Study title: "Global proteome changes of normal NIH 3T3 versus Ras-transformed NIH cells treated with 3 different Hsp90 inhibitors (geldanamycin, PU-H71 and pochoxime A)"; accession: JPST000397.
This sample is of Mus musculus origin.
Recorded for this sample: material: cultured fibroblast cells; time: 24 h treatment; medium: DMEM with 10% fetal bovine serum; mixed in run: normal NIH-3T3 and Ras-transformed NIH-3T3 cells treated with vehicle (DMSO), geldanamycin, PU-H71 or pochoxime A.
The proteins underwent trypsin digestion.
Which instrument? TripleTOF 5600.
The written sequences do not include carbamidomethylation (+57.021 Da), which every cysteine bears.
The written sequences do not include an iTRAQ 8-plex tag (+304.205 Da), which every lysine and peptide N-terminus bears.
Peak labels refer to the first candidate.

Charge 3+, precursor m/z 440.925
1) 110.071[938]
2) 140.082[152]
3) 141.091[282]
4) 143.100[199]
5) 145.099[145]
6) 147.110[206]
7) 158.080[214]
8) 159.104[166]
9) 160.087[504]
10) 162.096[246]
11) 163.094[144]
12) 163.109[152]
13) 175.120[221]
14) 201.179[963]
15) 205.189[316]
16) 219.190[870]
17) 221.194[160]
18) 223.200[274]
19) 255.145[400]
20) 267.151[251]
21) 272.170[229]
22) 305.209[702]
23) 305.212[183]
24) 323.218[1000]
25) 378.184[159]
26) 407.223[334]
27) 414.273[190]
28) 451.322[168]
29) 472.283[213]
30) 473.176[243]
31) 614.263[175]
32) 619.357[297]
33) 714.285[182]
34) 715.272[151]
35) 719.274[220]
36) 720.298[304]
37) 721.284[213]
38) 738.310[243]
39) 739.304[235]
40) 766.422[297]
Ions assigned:
* 110.07 = imm. H
* 255.15 = y2-17
* 619.36 = y5
* 766.42 = y6
* 272.17 = y2
* 175.12 = y1
* 472.28 = y4
* 414.27 = a1
* 305.21 = tag ion
Shortlist: {"HLFFTVPR": "99%"}
Modifications: only the fixed ones; Monoisotopic mass: 1319.7657 Da; Explained intensity: 24%; Backbone bonds with an ion: 5 of 7; Source protein: Transformation/transcription domain-associated protein (Trrap, Q80YV3); Residues: 2272-2279; Protein's organism: Mus musculus; Neutral mass: 1319.753 Da; Order taken from the database: H1-L2, T5-V6